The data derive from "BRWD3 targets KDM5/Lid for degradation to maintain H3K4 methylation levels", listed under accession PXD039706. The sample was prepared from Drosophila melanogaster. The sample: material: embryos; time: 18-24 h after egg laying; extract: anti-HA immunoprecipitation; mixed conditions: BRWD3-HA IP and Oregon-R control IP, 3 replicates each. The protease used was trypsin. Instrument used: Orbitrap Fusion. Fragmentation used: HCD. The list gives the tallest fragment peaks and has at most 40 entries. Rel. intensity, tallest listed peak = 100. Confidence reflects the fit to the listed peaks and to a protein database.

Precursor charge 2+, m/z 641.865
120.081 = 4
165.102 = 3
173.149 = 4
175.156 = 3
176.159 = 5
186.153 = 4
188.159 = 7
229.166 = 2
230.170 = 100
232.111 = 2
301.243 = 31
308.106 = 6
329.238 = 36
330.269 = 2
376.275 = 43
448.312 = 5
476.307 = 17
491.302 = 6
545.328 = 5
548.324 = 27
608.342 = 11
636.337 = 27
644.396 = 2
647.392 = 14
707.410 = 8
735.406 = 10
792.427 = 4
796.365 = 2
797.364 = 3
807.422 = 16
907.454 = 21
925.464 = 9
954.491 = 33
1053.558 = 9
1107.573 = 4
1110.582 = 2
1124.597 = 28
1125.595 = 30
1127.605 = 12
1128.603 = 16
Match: [TMT6plex]-VFC[Carbamidomethyl]VGDK[TMT6plex] (0.99)
PTMs: a TMT 6/10/11-plex tag on the N-terminus, carbamidomethylation on C3 and a TMT 6/10/11-plex tag on K7; Chemical formula: C52[13C]8H97N11[15N]2O15S; Backbone bonds with an ion: 6 of 6; Protein match: ATP synthase subunit gamma, mitochondrial (ATPsyngamma, O01666); Position in protein: 129-135; Species: Drosophila melanogaster; Residues whose order the peaks leave open: none
Fragment matches:
120.081 = 4 <imm F>
165.102 = 3 <?>
173.149 = 4 <?>
175.156 = 3 <?>
176.159 = 5 <?>
186.153 = 4 <?>
188.159 = 7 <?>
229.166 = 2 <?>
230.170 = 100 <whole tag>
232.111 = 2 <?>
301.243 = 31 <a1>
308.106 = 6 <internal FC[Carbamidomethyl]>
329.238 = 36 <b1>
330.269 = 2 <?>
376.275 = 43 <y1>
448.312 = 5 <a2>
476.307 = 17 <b2>
491.302 = 6 <y2>
545.328 = 5 <?>
548.324 = 27 <y3>
608.342 = 11 <a3>
636.337 = 27 <b3>
644.396 = 2 <?>
647.392 = 14 <y4>
707.410 = 8 <a4>
735.406 = 10 <b4>
792.427 = 4 <b5>
796.365 = 2 <?>
797.364 = 3 <?>
807.422 = 16 <y5>
907.454 = 21 <b6>
925.464 = 9 <?>
954.491 = 33 <y6>
1053.558 = 9 <?>
1107.573 = 4 <?>
1110.582 = 2 <?>
1124.597 = 28 <?>
1125.595 = 30 <?>
1127.605 = 12 <?>
1128.603 = 16 <?>